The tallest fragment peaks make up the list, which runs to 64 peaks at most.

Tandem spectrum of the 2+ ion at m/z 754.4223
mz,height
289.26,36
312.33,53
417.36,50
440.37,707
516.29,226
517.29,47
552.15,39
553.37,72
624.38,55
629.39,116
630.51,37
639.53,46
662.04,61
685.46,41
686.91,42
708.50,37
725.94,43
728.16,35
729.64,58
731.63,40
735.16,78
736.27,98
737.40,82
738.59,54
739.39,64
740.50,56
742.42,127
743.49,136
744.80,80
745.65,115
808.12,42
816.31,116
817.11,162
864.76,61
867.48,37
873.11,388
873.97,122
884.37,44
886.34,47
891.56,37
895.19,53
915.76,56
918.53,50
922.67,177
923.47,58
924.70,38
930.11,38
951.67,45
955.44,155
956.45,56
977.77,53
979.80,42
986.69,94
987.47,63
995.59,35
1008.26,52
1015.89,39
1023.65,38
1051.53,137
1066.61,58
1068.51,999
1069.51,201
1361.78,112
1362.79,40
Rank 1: NVDIAEELALPPVK (prob. 99%)
Share of listed intensity explained: 43%
Explained peaks:
y4	440.37
y5	553.37
parent-H2O^2+	745.65
b8-NH3	867.48
b8	884.37
b9	955.44
b9 13C	956.45
y9	995.59
b10-NH3	1051.53
y10	1066.61
b10	1068.51
b10 13C	1069.51
b13	1361.78
b13 13C	1362.79

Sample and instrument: Species in the dataset: Bathymodiolus thermophilus and Bathymodiolus azoricus. Sample details: material: gill tissue. Enzymatic digestion was performed using trypsin. Fragment tolerance: 0.5 m/z.